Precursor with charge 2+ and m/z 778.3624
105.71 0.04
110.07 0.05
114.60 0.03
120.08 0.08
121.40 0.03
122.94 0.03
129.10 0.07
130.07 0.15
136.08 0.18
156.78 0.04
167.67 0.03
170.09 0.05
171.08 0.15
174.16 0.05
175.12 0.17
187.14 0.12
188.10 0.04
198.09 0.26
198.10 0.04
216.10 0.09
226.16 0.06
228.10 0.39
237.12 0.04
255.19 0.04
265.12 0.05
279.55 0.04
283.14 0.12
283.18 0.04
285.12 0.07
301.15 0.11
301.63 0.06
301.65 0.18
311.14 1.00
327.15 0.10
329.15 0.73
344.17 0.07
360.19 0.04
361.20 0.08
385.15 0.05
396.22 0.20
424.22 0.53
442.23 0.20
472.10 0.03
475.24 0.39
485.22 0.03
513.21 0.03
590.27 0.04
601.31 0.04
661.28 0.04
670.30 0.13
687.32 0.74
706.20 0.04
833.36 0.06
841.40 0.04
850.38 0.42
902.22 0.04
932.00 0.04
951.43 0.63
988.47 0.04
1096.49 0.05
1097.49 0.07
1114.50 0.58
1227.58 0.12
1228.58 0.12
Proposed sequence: (ac)-AGGTLYTYPDNWR, probability 0.99
PTMs: acetylation on the N-terminus | Precursor error: -0.0 ppm | Residues whose order the peaks leave open: A1-G2
Marked peaks: y1 +R = 175.12 | y2 +W = 361.20 | y3 +N = 475.24 | y4 +D = 590.27 | y5 +P = 687.32 | y6 +Y = 850.38 | y7 +T = 951.43 | y8 +Y = 1114.50 | y9 +L = 1227.58 | b2 +(ac)-AG = 171.08 | b3 +G = 228.10 | b4 +T = 329.15 | b5 +L = 442.23 | y2-NH3 = 344.17 | y5-NH3 = 670.30 | y6-NH3 = 833.36 | y8-H2O = 1096.49 | b4-H2O = 311.14 | b5-H2O = 424.22 | a4 = 301.15 | int(GGT-H2O) = 198.09 | int(GGT) = 216.10 | int(YT-CO) = 237.12 | int(YT) = 265.12 | int(PDNW) = 513.21 | Y immonium = 136.08 | y9 isotope = 1228.58

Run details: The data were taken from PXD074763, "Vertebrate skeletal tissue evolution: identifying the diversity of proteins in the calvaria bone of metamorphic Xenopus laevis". Material from Xenopus laevis was analysed. Experimental condition: material: calvaria bone (frontoparietal); time: stage NF60 (metamorphic tadpole). Enzyme used for proteolysis: trypsin. Spectra were acquired by HCD fragmentation; the instrument was Q Exactive HF-X.